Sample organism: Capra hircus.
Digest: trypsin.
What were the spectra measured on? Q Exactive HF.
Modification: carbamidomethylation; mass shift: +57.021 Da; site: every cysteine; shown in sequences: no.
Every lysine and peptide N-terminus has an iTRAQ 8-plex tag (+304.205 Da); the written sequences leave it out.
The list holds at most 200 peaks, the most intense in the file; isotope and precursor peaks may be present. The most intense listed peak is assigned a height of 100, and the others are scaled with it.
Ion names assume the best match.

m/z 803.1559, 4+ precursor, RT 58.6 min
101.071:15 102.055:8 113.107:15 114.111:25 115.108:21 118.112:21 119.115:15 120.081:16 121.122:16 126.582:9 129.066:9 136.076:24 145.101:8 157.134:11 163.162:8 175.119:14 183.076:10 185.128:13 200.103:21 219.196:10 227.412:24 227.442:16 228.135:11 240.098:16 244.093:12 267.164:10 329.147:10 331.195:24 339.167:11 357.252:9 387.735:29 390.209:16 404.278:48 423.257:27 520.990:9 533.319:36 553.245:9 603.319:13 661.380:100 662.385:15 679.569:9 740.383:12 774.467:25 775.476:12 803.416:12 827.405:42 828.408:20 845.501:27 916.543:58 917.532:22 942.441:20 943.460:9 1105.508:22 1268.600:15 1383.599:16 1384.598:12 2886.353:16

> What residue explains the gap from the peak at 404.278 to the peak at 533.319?
A difference of 129.041 is observed; it matches glutamate (E), residue mass 129.043.

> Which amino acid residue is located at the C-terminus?
Arginine, written R.

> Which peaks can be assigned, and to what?
175.119 (y1), 390.209 (y3), 603.319 (y5), 740.383 (y6), 827.405 (y7), 942.441 (y8), 1105.508 (y9), 553.245 (y9++), 1383.599 (y11), 404.278 (b1), 533.319 (b2), 661.380 (b3), 774.467 (b4), 845.501 (b5), 916.543 (b6), 157.134 (internal IA-CO), 185.128 (internal IA), 200.103 (internal AQ), 228.135 (internal LN), 244.093 (internal NE), 329.147 (internal AQE), 101.071 (imm(Q)), 102.055 (imm(E)), 136.076 (imm(Y)), 113.107 (tag reporter), 114.111 (tag reporter), 115.108 (tag reporter), 118.112 (tag reporter), 119.115 (tag reporter), 121.122 (tag reporter), 662.385 (b3 13C), 775.476 (b4 13C), 828.408 (y7 13C), 1384.598 (y11 13C)

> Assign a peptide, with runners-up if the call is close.
VEQIAAIAQELNELDYYDSHNVNTR
Assignment confidence: near certain

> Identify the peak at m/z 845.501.
m/z 845.501 is labelled b5, which refers to the first 5 residues (VEQIA), charge 1+.

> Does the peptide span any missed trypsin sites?
No missed cleavages.

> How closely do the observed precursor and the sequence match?
Taking 803.1559 as the calculated m/z, the error equals 0.0 ppm.

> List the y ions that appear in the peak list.
y1, y3, y5, y6, y7, y8, y9 and y11.